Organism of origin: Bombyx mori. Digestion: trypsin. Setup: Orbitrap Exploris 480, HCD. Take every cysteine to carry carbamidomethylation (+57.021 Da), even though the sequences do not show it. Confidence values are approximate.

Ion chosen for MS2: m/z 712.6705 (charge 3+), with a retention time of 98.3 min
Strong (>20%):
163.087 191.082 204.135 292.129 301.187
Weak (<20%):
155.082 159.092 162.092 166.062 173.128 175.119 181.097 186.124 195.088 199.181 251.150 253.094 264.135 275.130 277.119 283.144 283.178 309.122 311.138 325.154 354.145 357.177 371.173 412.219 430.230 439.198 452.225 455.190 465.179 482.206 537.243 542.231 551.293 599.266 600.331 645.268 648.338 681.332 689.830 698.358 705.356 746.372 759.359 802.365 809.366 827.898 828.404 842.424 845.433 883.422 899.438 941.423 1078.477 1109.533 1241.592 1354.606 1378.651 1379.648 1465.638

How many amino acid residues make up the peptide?
18 residues.

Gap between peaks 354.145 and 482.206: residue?
The spacing comes out at 128.061. That corresponds to glutamine (Q), residue mass 128.059.

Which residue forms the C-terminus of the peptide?
K, that is, lysine.

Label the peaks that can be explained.
- 204.135: y2
- 301.187: y3
- 430.230: y4
- 648.338: y6
- 705.356: y7
- 842.424: y8
- 899.438: y9
- 1241.592: y12
- 1378.651: y13
- 689.830: y13 2+
- 746.372: y14 2+
- 827.898: y15 2+
- 191.082: b1
- 354.145: b2
- 482.206: b3
- 645.268: b4
- 186.124: y2-H2O
- 283.178: y3-H2O
- 412.219: y4-H2O
- 1109.533: y11-NH3
- 883.422: y16-NH3 2+
- 465.179: b3-NH3
- 163.087: a1
- 155.082: int(PG)
- 195.088: int(GH)
- 251.150: int(IH)
- 253.094: int(HD)
- 264.135: int(YQ-CO)
- 277.119: int(FE)
- 292.129: int(YQ)
- 455.190: int(YQY)
- 828.404: y15 2+ iso1
- 1379.648: y13 iso1

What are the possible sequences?
(+43.01)-FYQYIHDQVGHGAFEPGK [highly likely]

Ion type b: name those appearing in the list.
b1, b2, b3 and b4.

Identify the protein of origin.
Egg-specific protein (693022, Q17219), residues 377 to 394.

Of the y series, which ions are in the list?
y2, y3, y4, y6, y7, y8, y9, y12, y13, y14 and y15.